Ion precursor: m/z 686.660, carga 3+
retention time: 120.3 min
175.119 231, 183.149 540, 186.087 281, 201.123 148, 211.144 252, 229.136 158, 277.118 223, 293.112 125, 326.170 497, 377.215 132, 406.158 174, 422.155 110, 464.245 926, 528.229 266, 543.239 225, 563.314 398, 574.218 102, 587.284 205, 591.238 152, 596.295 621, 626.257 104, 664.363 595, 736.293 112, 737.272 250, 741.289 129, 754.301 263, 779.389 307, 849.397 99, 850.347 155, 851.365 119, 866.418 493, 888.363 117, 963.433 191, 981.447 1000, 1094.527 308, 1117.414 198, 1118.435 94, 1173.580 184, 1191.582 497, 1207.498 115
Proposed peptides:
* ANFEEYIPLDSDTVSTTR	high, 99%
Theoretical neutral mass: 2056.9589 Da; Explained intensity: 87%; Bonds covered: 13 of 17; From protein: DNA mismatch repair protein Msh6 (MSH6, P52701); Measured neutral mass: 2056.958 Da; Residues whose order the peaks leave open: A1-N2, F3-E5
What each peak is: {"175.119": "y(1)", "183.149": "IP-CO internal", "186.087": "b(2)", "201.123": "TV internal", "211.144": "IP internal", "277.118": "FE internal", "293.112": "EY internal", "326.170": "PLD internal", "377.215": "y(3)", "406.158": "FEE internal", "422.155": "EEY internal", "464.245": "y(4)", "528.229": "PLDSD internal", "563.314": "y(5)", "574.218": "b(5)-NH3", "587.284": "y(11)-H2O²⁺", "591.238": "b(5)", "596.295": "y(11)²⁺", "664.363": "y(6)", "736.293": "b(6)-H2O", "737.272": "b(6)-NH3", "754.301": "b(6)", "779.389": "y(7)", "849.397": "y(8)-NH3", "866.418": "y(8)", "963.433": "y(9)-H2O", "981.447": "y(9)", "1094.527": "y(10)", "1173.580": "y(11)-H2O", "1191.582": "y(11)"}

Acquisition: In terms of species, the sample is from Homo sapiens. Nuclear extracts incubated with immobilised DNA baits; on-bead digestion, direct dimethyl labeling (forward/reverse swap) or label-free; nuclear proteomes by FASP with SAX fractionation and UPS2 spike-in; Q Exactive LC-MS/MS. Experimental condition: strain: K562; treatment: none (nuclear proteome); extract: nuclear extract, FASP digest; method: label-free, SAX fractionation; fraction: SAX pH 3. Which fragmentation method? HCD.